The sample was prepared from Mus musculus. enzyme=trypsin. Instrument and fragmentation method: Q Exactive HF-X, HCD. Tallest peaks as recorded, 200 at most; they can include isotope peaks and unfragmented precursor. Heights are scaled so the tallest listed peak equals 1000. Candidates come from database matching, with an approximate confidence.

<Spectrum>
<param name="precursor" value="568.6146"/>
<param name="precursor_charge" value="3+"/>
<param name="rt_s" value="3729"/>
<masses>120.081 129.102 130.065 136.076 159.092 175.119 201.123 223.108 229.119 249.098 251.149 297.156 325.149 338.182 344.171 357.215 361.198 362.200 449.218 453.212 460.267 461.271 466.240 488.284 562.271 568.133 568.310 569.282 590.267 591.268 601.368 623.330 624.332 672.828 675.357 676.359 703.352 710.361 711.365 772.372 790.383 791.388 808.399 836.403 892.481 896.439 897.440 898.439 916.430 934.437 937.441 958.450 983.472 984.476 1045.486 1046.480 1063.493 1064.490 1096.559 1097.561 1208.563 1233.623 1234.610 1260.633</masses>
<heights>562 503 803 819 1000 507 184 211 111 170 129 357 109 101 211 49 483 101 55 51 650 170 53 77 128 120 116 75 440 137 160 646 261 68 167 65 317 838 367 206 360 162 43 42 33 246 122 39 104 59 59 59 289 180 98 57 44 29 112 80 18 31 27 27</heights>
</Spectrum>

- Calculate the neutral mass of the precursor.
  The neutral mass is 1702.822 Da, from (m/z − 1.00728) × 3.

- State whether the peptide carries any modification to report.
  No reportable modification.

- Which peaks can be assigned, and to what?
  175.119 is y_1 +R, 361.198 is y_2 +W, 460.267 is y_3 +V, 623.330 is y_4 +Y, 710.361 is y_5 +S, 896.439 is y_6 +W, 983.472 is y_7 +S, 1096.559 is y_8 +I, 1233.623 is y_9 +H, 808.399 is b_8, 344.171 is y_2-NH3, 672.828 is y_10-NH3 2+, 325.149 is b_4-H2O, 453.212 is b_5-H2O, 590.267 is b_6-H2O, 703.352 is b_7-H2O, 790.383 is b_8-H2O, 1063.493 is b_10-H2O, 201.123 is internal IS, 251.149 is internal HI, 338.182 is internal HIS, 449.218 is internal YVW, 466.240 is internal QHIS, 136.076 is imm(Y), 159.092 is imm(W), 362.200 is y_2 13C, 461.271 is y_3 13C, 591.268 is b_6-H2O 13C, 624.332 is y_4 13C, 711.365 is y_5 13C, 791.388 is b_8-H2O 13C, 897.440 is y_6 13C, 898.439 is y_6 13C2, 984.476 is y_7 13C, 1064.490 is b_10-H2O 13C, 1097.561 is y_8 13C

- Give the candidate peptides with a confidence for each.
  EGGVQHISWSYVWR
How sure: very strong, 99%
Runners-up: none close

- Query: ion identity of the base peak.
  m/z 159.092 corresponds to imm(W), i.e. the immonium ion of tryptophan.

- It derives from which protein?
  U11/U12 small nuclear ribonucleoprotein 25 kDa protein (Snrnp25, Q8VIK1), residues 72 to 85.